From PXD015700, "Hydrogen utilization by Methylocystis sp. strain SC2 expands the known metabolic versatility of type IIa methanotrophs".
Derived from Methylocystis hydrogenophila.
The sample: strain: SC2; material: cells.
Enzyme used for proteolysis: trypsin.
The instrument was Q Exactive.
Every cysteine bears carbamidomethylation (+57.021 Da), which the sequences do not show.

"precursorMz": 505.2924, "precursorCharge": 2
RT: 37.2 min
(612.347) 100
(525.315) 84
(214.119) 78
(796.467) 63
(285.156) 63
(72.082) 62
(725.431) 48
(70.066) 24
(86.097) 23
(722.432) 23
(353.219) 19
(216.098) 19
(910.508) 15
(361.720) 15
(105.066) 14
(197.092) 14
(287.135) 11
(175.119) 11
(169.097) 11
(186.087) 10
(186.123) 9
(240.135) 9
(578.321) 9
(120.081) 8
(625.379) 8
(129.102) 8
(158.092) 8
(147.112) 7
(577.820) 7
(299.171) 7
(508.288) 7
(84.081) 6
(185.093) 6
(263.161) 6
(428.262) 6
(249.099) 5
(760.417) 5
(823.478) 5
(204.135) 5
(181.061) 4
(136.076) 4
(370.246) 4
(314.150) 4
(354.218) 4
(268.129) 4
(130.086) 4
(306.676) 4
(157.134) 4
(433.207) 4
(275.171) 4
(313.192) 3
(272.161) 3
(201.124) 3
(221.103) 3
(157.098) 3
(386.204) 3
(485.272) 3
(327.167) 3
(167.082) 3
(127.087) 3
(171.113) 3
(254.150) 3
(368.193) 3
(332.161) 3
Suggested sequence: VNALSPGPVR (65%); alternatively VNAISPGPVR (35%)
Peak labels for the leading candidate:
| m/z | ion |
|---|---|
| 70.066 | imm(P) |
| 72.082 | imm(V) |
| 86.097 | imm(L/I) |
| 157.098 | internal-SP-28 |
| 158.092 | y1-17 |
| 167.082 | internal-SP-18 |
| 175.119 | y1 |
| 185.093 | internal-SP |
| 186.087 | internal-NA |
| 186.123 | a2 |
| 197.092 | b2-17 |
| 201.124 | internal-LS |
| 214.119 | b2 |
| 254.150 | internal-GPV |
| 263.161 | y5(2+) |
| 268.129 | b3-17 |
| 272.161 | internal-ALS |
| 285.156 | b3 |
| 299.171 | internal-NAL |
| 306.676 | y6(2+) |
| 354.218 | y3-17 |
| 386.204 | internal-NALS |
| 428.262 | y4 |
| 485.272 | b5 |
| 508.288 | y5-17 |
| 525.315 | y5 |
| 612.347 | y6 |
| 725.431 | y7 |
| 796.467 | y8 |
| 910.508 | y9 |
Probable co-eluting peptide: SQAAPSFTPPAKPGR/3 at m/z 504.60, with b2 216.098, b3 287.135, y6 625.379, y7 722.432, y8 823.478